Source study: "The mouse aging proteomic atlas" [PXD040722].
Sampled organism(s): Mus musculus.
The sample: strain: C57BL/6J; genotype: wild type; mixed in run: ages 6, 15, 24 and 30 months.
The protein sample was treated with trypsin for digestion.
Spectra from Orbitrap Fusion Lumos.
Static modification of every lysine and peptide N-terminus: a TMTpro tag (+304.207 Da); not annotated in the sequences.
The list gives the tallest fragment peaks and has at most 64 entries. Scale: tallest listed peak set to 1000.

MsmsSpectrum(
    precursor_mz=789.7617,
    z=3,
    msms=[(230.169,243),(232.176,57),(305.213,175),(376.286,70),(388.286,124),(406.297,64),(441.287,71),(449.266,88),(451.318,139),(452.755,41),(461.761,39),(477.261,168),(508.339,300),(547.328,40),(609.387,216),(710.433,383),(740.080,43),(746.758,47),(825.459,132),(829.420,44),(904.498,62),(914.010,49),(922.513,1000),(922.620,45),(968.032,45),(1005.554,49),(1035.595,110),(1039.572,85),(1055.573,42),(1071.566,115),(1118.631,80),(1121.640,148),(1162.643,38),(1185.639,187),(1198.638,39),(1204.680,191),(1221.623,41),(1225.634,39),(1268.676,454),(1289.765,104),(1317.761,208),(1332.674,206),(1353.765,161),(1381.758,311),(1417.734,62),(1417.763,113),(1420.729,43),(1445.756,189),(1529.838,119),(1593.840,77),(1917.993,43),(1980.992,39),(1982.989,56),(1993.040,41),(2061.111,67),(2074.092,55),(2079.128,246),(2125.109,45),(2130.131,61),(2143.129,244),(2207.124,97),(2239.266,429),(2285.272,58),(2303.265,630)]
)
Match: GDKM[+15.9949]EM[+15.9949]LPDTTGK
Chance of being right: 99%
Modified residues: oxidation on M4 and oxidation on M6; Theoretical neutral mass: 2366.2643 Da; Mass error: -0.4 ppm; Share of listed intensity explained: 53%; Bonds covered: 9 of 12; Protein match: Synaptopodin-2 (Synpo2, Q91YE8); Precursor neutral mass: 2366.263 Da
Peak labels: 305.213 whole tag; 449.266 a2; 451.318 y1; 452.755 y6-H2O^2; 461.761 y6^2; 477.261 b2; 508.339 y2; 609.387 y3; 710.433 y4; 825.459 y5; 829.420 b9^2; 904.498 y6-H2O; 922.513 y6; 1035.595 y7; 1039.572 b4-NH3; 1118.631 y8-CH4SO; 1121.640 b5-CH4SO; 1185.639 b5; 1268.676 b6-CH4SO; 1332.674 b6; 1381.758 b7-CH4SO; 1417.763 a7; 1445.756 b7; 1593.840 b9-CH4SO